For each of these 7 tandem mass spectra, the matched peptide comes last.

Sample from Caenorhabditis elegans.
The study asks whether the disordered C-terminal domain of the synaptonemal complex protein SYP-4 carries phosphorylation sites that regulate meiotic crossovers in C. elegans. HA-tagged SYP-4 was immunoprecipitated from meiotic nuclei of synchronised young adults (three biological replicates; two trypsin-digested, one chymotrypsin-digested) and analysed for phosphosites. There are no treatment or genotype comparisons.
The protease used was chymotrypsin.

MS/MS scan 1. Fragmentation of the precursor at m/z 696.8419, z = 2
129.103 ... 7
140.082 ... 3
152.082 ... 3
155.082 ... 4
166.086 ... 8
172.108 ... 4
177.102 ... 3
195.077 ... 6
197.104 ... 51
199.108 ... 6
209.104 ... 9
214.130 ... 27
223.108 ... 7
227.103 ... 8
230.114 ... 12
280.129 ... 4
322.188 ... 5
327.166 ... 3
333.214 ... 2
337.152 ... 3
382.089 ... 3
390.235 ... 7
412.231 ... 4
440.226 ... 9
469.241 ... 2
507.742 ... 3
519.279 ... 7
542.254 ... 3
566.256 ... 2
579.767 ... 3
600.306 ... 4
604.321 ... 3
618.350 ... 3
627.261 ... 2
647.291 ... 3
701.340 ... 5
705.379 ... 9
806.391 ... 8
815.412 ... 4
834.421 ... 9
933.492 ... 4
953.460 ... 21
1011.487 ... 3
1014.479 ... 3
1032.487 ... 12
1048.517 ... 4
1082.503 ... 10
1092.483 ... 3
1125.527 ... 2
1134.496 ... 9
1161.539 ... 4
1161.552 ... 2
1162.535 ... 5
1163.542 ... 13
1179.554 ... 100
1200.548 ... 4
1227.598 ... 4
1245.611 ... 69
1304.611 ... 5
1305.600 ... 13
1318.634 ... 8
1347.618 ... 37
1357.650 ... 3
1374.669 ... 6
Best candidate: GRPEFNR(+28.03)GGGGGGF
Assignment confidence: 85%
Modifications: dimethylation on R7
Peak assignments: y_1 = 166.09, b_2-NH3 = 197.10, internal PE-CO = 199.11, b_2 = 214.13, y_2 = 223.11, internal PE = 227.10, y_3 = 280.13, y_4 = 337.15, a_4 = 412.23, b_4 = 440.23, b_6 = 701.34, y_9 = 806.39, y_10 = 953.46, y_11 = 1082.50, y_12-H2O = 1161.54, y_12-NH3 = 1162.54, y_12 = 1179.55, b_13 = 1227.60, y_13-NH3 = 1318.63

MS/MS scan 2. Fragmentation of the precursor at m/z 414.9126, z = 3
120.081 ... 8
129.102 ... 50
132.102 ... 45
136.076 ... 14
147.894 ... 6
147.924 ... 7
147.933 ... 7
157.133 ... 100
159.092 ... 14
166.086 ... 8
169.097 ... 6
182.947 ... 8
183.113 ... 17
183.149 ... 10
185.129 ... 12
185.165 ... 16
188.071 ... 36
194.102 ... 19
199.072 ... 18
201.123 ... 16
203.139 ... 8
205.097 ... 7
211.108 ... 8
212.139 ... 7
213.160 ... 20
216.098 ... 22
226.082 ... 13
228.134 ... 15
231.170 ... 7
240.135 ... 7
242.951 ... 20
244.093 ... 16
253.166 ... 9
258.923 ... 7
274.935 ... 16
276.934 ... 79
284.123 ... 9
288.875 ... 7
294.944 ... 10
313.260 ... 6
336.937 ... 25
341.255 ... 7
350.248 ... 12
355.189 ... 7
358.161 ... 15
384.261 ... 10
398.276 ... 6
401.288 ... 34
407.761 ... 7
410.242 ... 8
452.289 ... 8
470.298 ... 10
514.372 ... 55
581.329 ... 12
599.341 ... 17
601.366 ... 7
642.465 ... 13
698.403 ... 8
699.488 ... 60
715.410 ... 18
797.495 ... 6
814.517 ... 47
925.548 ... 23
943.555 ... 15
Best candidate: AINEDGKIRIL picked at isotope +1
Assignment confidence: 99%
Modifications: none
Peak assignments: y_1 = 132.10, a_2 = 157.13, b_2 = 185.13, y_6++ = 350.25, y_3-NH3 = 384.26, y_3 = 401.29, y_7++ = 407.76, y_4 = 514.37, y_5 = 642.47, y_6 = 699.49, y_7-NH3 = 797.50, y_7 = 814.52, y_8-H2O = 925.55, y_8 = 943.56

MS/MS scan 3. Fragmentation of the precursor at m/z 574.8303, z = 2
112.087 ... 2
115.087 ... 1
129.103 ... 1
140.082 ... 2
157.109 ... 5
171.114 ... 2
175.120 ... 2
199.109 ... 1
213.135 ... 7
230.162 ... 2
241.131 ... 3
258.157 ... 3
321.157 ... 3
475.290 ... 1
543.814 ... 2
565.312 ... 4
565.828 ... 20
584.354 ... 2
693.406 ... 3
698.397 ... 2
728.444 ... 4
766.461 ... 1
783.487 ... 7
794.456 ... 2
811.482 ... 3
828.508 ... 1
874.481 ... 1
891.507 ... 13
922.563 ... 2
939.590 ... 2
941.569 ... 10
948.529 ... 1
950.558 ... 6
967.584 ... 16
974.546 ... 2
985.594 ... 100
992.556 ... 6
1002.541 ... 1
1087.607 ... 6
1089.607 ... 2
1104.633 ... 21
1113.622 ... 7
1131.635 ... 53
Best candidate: RTPTKGGIRY
Assignment confidence: 99%
Modifications: none
Peak assignments: immonium R-NH3 = 112.09, a_2 = 230.16, b_2-NH3 = 241.13, b_2 = 258.16, y_2-NH3 = 321.16, b_9-H2O++ = 475.29, y_5 = 565.31, precursor-H2O++ = 565.83, b_5 = 584.35, y_6 = 693.41, b_7 = 698.40, a_8 = 783.49, y_7 = 794.46, b_8 = 811.48, y_8-NH3 = 874.48, y_8 = 891.51, a_9 = 939.59, b_9-NH3 = 950.56, b_9 = 967.58, y_9-H2O = 974.55, y_9 = 992.56

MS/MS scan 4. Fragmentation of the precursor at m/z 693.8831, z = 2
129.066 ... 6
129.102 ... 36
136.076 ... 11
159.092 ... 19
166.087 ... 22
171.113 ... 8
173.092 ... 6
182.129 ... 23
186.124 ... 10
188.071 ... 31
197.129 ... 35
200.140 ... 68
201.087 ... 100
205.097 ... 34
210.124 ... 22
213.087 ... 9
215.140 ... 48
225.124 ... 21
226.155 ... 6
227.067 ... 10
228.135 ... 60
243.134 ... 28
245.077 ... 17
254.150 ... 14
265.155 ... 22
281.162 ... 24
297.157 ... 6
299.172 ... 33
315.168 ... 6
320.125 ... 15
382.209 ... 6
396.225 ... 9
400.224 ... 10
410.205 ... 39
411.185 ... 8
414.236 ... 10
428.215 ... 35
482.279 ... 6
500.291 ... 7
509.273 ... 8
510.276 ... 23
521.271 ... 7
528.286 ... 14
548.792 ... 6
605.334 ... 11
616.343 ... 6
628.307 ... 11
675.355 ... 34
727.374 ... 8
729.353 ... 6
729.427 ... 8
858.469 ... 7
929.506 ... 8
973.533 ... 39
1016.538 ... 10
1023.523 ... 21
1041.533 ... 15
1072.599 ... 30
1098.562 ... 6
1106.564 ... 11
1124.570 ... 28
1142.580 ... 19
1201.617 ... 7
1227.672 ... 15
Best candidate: EGKVGGRLEDTIL
Assignment confidence: 90%
Modifications: none
Peak assignments: b_3-H2O = 297.16, b_3 = 315.17, b_4-H2O = 396.23, b_4 = 414.24, b_10++ = 521.27, y_9 = 973.53, b_10-H2O = 1023.52, b_10 = 1041.53, y_10 = 1072.60, b_11-H2O = 1124.57, b_11 = 1142.58

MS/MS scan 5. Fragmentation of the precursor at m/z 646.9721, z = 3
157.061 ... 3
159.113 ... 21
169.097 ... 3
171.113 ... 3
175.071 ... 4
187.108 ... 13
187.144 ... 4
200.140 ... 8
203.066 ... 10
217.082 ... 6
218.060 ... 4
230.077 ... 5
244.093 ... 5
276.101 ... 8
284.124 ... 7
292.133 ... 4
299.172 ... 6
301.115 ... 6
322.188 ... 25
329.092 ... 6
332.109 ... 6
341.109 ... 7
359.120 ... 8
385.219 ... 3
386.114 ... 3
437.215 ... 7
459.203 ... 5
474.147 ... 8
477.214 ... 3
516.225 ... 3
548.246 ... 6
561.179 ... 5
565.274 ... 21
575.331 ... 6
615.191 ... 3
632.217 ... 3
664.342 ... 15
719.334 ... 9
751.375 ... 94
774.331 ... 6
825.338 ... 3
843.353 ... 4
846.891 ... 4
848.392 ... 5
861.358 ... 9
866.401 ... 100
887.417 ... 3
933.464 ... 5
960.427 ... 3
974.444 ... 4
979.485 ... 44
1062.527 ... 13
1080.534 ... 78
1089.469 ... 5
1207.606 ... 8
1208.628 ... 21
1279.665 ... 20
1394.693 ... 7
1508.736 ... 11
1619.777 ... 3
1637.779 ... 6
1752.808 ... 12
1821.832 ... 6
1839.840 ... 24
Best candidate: VSDENDAKTLN(+0.98)SVQDRF
Assignment confidence: 99%
Modifications: deamidation on N11
Peak assignments: a_2 = 159.11, b_2-H2O = 169.10, internal SD-CO = 175.07, b_2 = 187.11, internal AK = 200.14, internal SD = 203.07, internal ND = 230.08, internal EN = 244.09, b_3-H2O = 284.12, internal NDA = 301.12, y_2 = 322.19, internal SDE = 332.11, internal DEN-H2O = 341.11, internal DEN = 359.12, y_3 = 437.22, internal DEND = 474.15, y_4-NH3 = 548.25, y_4 = 565.27, y_5 = 664.34, y_6 = 751.38, y_7-H2O = 848.39, y_7 = 866.40, b_16++ = 887.42, b_9 = 960.43, y_8 = 979.49, y_9-H2O = 1062.53, y_9 = 1080.53, y_10 = 1208.63, y_11 = 1279.67, y_12 = 1394.69, y_13 = 1508.74, y_14-H2O = 1619.78, y_14 = 1637.78, y_15 = 1752.81, y_16-H2O = 1821.83, y_16 = 1839.84

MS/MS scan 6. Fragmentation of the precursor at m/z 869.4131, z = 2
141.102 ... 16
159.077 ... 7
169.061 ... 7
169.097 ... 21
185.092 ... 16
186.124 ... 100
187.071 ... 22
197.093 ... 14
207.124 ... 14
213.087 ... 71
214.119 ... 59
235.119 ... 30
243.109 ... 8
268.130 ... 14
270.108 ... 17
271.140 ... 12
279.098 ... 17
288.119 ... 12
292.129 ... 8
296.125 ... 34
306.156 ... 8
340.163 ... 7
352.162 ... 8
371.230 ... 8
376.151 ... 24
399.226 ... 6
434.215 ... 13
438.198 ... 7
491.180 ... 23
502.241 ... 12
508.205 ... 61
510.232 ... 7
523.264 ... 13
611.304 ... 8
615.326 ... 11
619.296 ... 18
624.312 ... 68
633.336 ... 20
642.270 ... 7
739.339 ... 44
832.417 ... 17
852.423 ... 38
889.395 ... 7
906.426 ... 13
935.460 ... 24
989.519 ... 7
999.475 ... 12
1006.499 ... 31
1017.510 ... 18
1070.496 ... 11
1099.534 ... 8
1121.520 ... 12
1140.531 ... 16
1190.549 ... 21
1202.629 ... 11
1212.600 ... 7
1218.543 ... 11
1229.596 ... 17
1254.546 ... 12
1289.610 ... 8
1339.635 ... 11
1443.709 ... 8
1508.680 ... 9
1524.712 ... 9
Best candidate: NVGQGAAPHPSTLPDYN
Assignment confidence: 90%
Modifications: none
Peak assignments: a_2 = 186.12, b_2-NH3 = 197.09, b_2 = 214.12, internal GQG = 243.11, b_3 = 271.14, y_2-NH3 = 279.10, y_2 = 296.13, internal APH = 306.16, internal PDY = 376.15, internal PSTL = 399.23, y_4-NH3 = 491.18, y_4 = 508.21, b_6-NH3 = 510.23, internal PSTLPD = 611.30, internal PHPSTL = 633.34, b_9 = 832.42, y_8-NH3 = 889.40, y_8 = 906.43, b_11-NH3 = 999.48, b_12-H2O = 1099.53, y_10 = 1140.53, y_13 = 1339.64, y_15 = 1524.71

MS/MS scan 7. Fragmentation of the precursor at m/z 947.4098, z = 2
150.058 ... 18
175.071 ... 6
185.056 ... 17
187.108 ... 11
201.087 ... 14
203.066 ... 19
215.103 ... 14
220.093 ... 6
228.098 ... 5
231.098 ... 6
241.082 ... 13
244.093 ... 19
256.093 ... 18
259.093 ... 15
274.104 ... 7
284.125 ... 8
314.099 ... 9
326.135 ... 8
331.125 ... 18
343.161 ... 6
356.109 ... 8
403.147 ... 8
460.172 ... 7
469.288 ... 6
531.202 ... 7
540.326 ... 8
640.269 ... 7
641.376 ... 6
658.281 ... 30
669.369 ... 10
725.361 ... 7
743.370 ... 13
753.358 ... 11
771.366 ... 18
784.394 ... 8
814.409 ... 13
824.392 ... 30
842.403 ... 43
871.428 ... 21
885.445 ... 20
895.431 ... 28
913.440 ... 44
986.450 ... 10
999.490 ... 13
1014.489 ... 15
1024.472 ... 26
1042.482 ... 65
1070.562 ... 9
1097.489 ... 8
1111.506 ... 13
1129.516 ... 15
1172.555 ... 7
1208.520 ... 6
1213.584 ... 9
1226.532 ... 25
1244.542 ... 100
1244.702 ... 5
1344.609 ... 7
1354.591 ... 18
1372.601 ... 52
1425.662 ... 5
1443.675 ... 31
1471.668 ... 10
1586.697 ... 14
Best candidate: EEDQRIAAESDQVDSAM
Assignment confidence: 99%
Modifications: none
Peak assignments: y_1 = 150.06, internal SD-CO = 175.07, internal SD-H2O = 185.06, internal VD-CO = 187.11, internal AE = 201.09, internal SD = 203.07, internal VD = 215.10, a_2 = 231.10, b_2-H2O = 241.08, internal DQ = 244.09, internal DSA-H2O = 256.09, b_2 = 259.09, internal DSA = 274.10, internal SDQ = 331.13, internal DQV = 343.16, b_3-H2O = 356.11, internal AESD = 403.15, internal ESDQ = 460.17, internal QRIA = 469.29, b_5-H2O = 640.27, b_5 = 658.28, a_6 = 743.37, b_6-H2O = 753.36, b_6 = 771.37, a_7 = 814.41, b_7-H2O = 824.39, b_7 = 842.40, a_8 = 885.45, b_8-H2O = 895.43, b_8 = 913.44, a_9 = 1014.49, b_9-H2O = 1024.47, b_9 = 1042.48, b_10-H2O = 1111.51, b_10 = 1129.52, b_11-H2O = 1226.53, b_11 = 1244.54, a_12 = 1344.61, b_12-H2O = 1354.59, b_12 = 1372.60, a_13 = 1443.68, b_13 = 1471.67, b_14 = 1586.70